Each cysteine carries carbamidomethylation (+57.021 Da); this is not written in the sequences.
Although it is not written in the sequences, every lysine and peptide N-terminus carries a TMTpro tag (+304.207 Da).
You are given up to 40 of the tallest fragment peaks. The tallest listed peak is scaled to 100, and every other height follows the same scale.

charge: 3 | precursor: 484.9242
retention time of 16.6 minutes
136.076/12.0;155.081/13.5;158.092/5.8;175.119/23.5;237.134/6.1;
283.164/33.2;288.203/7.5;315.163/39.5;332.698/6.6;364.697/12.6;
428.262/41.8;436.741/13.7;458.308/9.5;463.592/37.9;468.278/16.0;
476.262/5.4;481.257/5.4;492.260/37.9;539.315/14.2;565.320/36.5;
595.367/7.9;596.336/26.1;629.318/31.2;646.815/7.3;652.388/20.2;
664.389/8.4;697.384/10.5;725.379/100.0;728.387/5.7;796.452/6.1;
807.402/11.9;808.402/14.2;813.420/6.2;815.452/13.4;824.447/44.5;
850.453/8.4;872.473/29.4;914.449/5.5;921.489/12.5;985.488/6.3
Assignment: YAGEVHGM[Oxidation]IR
Est. probability: 99%
Modifications: oxidation on M8 | Error: -0.6 ppm | Share of listed intensity explained: 80% | Bond coverage: 8 of 9
Peak labels: y1 at 175.12 | y2 at 288.20 | y4 at 492.26 | y5 at 629.32 | y5^2 at 315.16 | y6 at 728.39 | y6^2 at 364.70 | y8 at 914.45 | y9 at 985.49 | b1 at 468.28 | b2 at 539.32 | b3 at 596.34 | b4 at 725.38 | b5 at 824.45 | b6^2 at 481.26 | y1-NH3 at 158.09 | y4-CH4SO at 428.26 | y5-CH4SO at 565.32 | y5-CH4SO^2 at 283.16 | y6-CH4SO at 664.39 | y6-CH4SO^2 at 332.70 | y8-CH4SO at 850.45 | y9-CH4SO at 921.49 | a4 at 697.38 | a5 at 796.45 | prec-CH4SO^3 at 463.59 | VH internal at 237.13 | immonium Y at 136.08

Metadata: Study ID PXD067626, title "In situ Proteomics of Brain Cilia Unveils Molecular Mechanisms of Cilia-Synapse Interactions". Sample organism: Mus musculus. Conditions of this sample: extract: streptavidin-enriched biotinylated proteins; fraction: fraction 4. The peptides result from digestion with trypsin. Peptide fragmentation: HCD.